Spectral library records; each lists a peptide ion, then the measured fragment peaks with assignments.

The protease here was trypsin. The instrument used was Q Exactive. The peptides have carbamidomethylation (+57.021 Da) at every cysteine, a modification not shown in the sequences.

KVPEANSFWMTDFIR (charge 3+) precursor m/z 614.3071
129.103	62;
129.413	6;
130.065	12;
130.086	6;
132.081	29;
136.076	57;
141.102	7;
142.440	6;
147.113	14;
158.093	10 y1-17;
159.092	100 imm W;
160.573	6;
168.332	6;
169.134	9;
175.119	59 y1;
183.149	27;
187.087	12;
187.108	7;
187.144	8;
199.108	7;
202.213	7;
207.113	11;
209.140	7;
213.087	8;
216.113	8;
228.172	9 b2;
232.683	7;
244.108	36;
249.124	7;
251.103	10;
259.628	6;
288.204	7 y2;
298.140	9 internal-PEA;
304.343	26;
305.817	6;
313.375	7;
330.737	6;
358.151	25;
367.183	6;
378.290	7;
412.183	9 internal-PEAN;
435.272	40 y3;
435.287	6;
457.449	7;
545.856	6;
549.652	7;
550.300	8 y4;
593.314	7;
623.316	8;
651.347	37 y5;
732.745	6;
769.495	45;
770.497	75;
782.389	43 y6;
873.451	9 b8;
887.023	7;
968.466	33 y7;
983.610	9;
1129.452	7;
1142.843	7;
1252.611	10;
1595.364	7;
1682.327	8;
1800.836	8
Assignment confidence: 0.99

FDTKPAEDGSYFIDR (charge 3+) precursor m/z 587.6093
124.040	5;
129.066	4;
129.102	77;
136.076	100 imm Y;
141.102	7;
147.113	12;
148.554	5;
157.097	24;
158.092	4 y1-17;
167.082	13;
169.097	16;
172.287	5;
173.128	4;
175.119	52 y1;
185.092	25;
197.129	6;
198.087	4;
201.124	8;
204.479	7;
204.486	48;
204.491	5;
204.494	6;
210.025	15;
212.140	5;
213.087	4;
215.139	33;
217.097	19;
223.108	6;
225.025	12;
226.155	5;
229.119	8;
230.150	14;
233.165	4;
235.108	13 a2;
241.082	4;
243.134	6;
244.166	19;
263.103	8 b2;
266.150	12;
273.119	5 y2-17;
290.146	5 y2;
326.171	5;
343.161	26;
384.223	6;
403.230	33 y3;
413.166	7 internal-PAED;
445.213	4;
550.299	60 y4;
573.306	5;
574.309	13;
642.310	4;
644.344	5;
645.346	13;
713.362	32 y5;
761.386	14;
800.394	6 y6;
857.413	14 y7;
863.637	5;
890.429	6;
931.522	5;
972.443	6 y8;
1048.460	5 b10;
1076.530	5;
1269.570	12 y11
Assignment confidence: 0.99